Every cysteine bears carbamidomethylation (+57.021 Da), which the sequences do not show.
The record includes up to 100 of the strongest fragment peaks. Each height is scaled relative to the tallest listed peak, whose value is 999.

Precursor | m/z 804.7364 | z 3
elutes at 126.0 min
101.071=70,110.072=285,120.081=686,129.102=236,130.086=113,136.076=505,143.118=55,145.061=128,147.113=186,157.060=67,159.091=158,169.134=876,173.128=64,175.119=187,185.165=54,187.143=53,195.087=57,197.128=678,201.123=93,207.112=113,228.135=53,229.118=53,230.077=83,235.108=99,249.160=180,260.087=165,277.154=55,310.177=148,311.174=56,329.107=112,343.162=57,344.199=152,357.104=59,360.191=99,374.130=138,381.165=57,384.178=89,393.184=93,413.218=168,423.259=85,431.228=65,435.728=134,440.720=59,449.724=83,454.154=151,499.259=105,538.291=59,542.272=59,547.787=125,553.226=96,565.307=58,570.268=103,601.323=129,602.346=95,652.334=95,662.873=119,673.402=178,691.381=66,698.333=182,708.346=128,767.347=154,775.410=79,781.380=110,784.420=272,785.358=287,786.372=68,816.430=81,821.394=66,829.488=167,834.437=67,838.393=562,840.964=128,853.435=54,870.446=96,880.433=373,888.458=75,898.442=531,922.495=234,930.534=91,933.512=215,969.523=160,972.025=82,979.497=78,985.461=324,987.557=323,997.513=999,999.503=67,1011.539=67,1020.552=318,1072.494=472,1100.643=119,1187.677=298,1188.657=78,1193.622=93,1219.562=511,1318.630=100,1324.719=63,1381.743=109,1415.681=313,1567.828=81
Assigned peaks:
147.113 y1+
310.177 y2+
423.259 y3+
538.291 y4+
652.334 y5+
781.380 y6+
838.393 y7+
985.461 y8+
1072.494 y9+
1219.562 y10+
1318.630 y11+
1415.681 y12+
708.346 y12++
570.268 b5+
698.333 b7+
785.358 b8+
393.184 b8++
898.442 b9+
449.724 b9++
997.513 b10+
499.259 b10++
547.787 b11++
1193.622 b12+
129.102 y1-H2O+
130.086 y1-NH3+
767.347 b8-H2O+
384.178 b8-H2O++
880.433 b9-H2O+
440.720 b9-H2O++
933.512 b10-CH4SO+
979.497 b10-H2O+
1567.828 b16-CH4SO+
542.272 a5+
870.446 a9+
969.523 a10+
169.134 internal VP-CO
173.128 internal SL-CO
195.087 internal HG
197.128 internal VP
201.123 internal SL
207.112 internal FS-CO
229.118 internal DL
230.077 internal ND
235.108 internal FS
249.160 internal LY-CO
277.154 internal LY
343.162 internal NDL
344.199 internal PVF
431.228 internal PVFS
110.072 imm H
120.081 imm F
136.076 imm Y
Sequence: M[+15.9949]ALTHGASLVPVFSFGENDLYK
Match probability: 0.99
Modified residues: oxidation on M1
Elemental formula: C110H166N26O33S
Monoisotopic mass: 2411.1831 Da
Precursor error: +1.8 ppm
Explained intensity: 67%
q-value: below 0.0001
Protein match: 2-acylglycerol O-acyltransferase 1 (Mogat1, Q91ZV4)
Location: 213-234
Species: Mus musculus

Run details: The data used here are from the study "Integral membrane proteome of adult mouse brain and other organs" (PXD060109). Organism(s): Mus musculus. Recorded for this sample: genotype: wild type; material: kidney; extract: integral membrane fraction (carbonate-extracted); time: adult. The digesting enzyme was trypsin.